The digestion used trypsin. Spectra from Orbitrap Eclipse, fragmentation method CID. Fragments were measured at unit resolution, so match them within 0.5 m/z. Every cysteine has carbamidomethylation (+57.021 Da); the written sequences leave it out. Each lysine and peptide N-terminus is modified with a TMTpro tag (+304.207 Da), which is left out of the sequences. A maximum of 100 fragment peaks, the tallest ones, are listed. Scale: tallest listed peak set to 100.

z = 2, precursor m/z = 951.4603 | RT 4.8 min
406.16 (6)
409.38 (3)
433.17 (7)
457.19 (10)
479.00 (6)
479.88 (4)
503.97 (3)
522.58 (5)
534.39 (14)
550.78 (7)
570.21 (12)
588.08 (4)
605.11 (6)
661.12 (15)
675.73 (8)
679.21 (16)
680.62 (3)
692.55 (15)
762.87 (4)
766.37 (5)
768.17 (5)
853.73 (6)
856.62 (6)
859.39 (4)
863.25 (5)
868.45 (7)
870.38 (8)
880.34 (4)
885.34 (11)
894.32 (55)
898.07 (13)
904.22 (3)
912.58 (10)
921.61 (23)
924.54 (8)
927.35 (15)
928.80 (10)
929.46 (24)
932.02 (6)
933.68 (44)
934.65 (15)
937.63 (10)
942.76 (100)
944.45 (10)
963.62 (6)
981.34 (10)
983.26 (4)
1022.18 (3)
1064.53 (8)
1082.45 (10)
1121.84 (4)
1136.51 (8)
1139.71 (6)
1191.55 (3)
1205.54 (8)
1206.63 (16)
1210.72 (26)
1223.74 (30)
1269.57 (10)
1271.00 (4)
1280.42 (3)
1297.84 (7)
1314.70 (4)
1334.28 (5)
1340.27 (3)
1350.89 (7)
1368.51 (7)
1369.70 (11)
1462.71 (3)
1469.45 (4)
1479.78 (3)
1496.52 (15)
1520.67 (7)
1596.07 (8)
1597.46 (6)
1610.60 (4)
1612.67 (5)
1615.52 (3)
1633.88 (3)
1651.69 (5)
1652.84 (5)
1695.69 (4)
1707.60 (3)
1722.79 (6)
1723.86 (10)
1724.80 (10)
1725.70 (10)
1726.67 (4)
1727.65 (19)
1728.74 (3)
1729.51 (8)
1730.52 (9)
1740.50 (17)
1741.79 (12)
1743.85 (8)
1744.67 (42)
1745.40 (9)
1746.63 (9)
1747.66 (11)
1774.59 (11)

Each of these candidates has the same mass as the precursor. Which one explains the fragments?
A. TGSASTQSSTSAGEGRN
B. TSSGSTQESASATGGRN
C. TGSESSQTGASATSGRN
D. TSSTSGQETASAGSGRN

Candidate C: TGSESSQTGASATSGRN. Compare the matched b and y ions: 5 for A, 5 for B, 22 for C and 7 for D.

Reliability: 0.99
What each peak is: p-H2O++ 942.76, y_13+ 1223.74, b_10+ 1210.72, y_10+ 921.61, y_13-NH3+ 1206.63, y_7+ 692.55, y_5+ 534.39, b_8+ 1082.45, y_12+ 1136.51, b_8-H2O+ 1064.53, y_4+ 433.17, b_12-H2O+ 1350.89, b_11+ 1297.84, b_6+ 853.73, b_7-H2O+ 963.62, b_9+ 1139.71, b_5+ 766.37, a_3+ 522.58, y_16-NH3+ 1479.78